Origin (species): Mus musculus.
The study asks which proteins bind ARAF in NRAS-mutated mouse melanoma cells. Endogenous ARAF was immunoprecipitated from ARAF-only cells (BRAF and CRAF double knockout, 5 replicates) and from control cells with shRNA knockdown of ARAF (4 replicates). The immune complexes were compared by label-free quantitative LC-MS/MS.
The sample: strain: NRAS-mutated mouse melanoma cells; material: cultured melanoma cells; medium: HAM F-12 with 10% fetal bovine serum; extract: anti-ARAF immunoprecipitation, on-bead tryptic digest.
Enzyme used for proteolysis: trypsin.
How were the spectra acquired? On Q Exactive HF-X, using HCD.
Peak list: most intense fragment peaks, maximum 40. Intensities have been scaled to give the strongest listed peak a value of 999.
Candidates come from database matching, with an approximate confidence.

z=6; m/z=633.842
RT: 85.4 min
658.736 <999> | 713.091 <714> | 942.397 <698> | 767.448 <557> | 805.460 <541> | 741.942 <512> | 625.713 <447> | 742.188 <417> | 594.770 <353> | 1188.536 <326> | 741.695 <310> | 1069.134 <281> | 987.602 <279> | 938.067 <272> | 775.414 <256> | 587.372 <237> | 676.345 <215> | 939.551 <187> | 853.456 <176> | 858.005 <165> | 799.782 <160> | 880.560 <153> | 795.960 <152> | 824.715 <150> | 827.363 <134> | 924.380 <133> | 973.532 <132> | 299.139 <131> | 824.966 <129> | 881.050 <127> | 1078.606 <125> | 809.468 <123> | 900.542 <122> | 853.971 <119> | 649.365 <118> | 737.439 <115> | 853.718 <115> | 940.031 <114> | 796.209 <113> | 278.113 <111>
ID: FVDGLM[Oxidation]IHSGDPVNYYVDTAVRHVLLRQGVLGIK (toss-up, 60%)
Observed mass: 3797.008 Da
Labelled peaks: y16^2 at 880.560, y16^3 at 587.372, y17^2 at 938.067, y17^3 at 625.713, y18^2 at 987.602, y18^3 at 658.736, y19^2 at 1069.134, y19^3 at 713.091, y20^3 at 767.448, y21^3 at 805.460, b11 at 1188.536, b11^2 at 594.770, internal NY at 278.113